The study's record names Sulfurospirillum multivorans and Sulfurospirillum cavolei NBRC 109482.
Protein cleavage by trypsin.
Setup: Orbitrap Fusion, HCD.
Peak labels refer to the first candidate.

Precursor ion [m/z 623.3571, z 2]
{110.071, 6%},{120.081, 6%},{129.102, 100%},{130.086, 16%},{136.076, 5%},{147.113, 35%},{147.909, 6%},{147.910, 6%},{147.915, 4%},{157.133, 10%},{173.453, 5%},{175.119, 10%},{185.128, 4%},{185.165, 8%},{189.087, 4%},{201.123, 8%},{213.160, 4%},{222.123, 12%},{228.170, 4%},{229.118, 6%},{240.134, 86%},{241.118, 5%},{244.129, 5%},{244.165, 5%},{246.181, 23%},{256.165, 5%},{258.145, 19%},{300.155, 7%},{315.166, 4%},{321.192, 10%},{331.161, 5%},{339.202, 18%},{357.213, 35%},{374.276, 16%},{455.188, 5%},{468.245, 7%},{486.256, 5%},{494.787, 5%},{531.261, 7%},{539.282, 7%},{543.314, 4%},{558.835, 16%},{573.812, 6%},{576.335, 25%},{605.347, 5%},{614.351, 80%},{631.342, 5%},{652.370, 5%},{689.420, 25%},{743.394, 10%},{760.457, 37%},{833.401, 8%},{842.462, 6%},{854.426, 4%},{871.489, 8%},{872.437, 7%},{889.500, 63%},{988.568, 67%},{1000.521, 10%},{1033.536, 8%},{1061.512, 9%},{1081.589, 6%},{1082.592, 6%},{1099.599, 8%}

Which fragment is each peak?
* 147.11 = y1
* 246.18 = y2
* 374.28 = y3
* 576.34 = y5
* 689.42 = y6
* 760.46 = y7
* 889.50 = y8
* 988.57 = y9
* 494.79 = y9 2+
* 558.84 = y10 2+
* 258.15 = b2
* 357.21 = b3
* 486.26 = b4
* 872.44 = b8
* 1099.60 = b10
* 129.10 = y1-H2O
* 130.09 = y1-NH3
* 228.17 = y2-H2O
* 871.49 = y8-H2O
* 240.13 = b2-H2O
* 241.12 = b2-NH3
* 339.20 = b3-H2O
* 468.25 = b4-H2O
* 539.28 = b5-H2O
* 652.37 = b6-H2O
* 854.43 = b8-H2O
* 1081.59 = b10-H2O
* 614.35 = parent-H2O 2+
* 157.13 = int. AL-CO
* 185.13 = int. AL
* 201.12 = int. LS
* 229.12 = int. VE
* 244.13 = int. DK
* 300.16 = int. VEA
* 331.16 = int. SDK
* 1082.59 = b10-H2O iso1

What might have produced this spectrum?
EKVEALSDKVK
Match confidence: 99%

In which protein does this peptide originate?
Methyl-accepting chemotaxis protein (SMUL_0831, A0AA86AKA8, Sulfurospirillum multivorans), residues 51 to 61.